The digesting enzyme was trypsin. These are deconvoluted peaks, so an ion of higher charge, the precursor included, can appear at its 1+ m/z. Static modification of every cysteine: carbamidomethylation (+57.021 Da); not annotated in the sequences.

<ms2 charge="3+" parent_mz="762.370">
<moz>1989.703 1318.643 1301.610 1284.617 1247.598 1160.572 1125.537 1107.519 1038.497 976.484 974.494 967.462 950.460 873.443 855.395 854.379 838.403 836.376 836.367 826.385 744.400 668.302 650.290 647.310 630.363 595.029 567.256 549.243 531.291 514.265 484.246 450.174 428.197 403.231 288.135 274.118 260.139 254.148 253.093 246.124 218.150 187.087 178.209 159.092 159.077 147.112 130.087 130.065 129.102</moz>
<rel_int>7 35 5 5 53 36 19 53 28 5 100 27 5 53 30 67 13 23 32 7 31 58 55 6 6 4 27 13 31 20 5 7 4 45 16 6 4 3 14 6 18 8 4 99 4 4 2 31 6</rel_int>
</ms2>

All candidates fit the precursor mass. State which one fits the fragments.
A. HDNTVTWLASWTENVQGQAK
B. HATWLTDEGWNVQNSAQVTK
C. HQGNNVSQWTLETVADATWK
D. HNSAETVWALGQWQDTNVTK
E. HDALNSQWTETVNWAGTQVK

HDNTVTWLASWTENVQGQAK, listed as A.

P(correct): 0.99
Marked peaks:
  129.102 y1-H2O
  130.087 y1-NH3
  147.112 y1
  159.077 internal AS
  159.092 imm W
  218.150 y2
  246.124 internal SW-CO
  253.093 b2
  260.139 internal TW-CO
  274.118 internal SW
  288.135 internal TW
  403.231 y4
  450.174 b4-H2O
  514.265 y5-NH3
  531.291 y5
  549.243 b5-H2O
  567.256 b5
  630.363 y6
  647.310 b11-H2O++
  650.290 b6-H2O
  668.302 b6
  744.400 y7
  826.385 a7
  836.367 b7-H2O
  854.379 b7
  873.443 y8
  967.462 b8
  974.494 y9
  1038.497 b9
  1107.519 b10-H2O
  1125.537 b10
  1160.572 y10
  1247.598 y11
  1301.610 y12-NH3
  1318.643 y12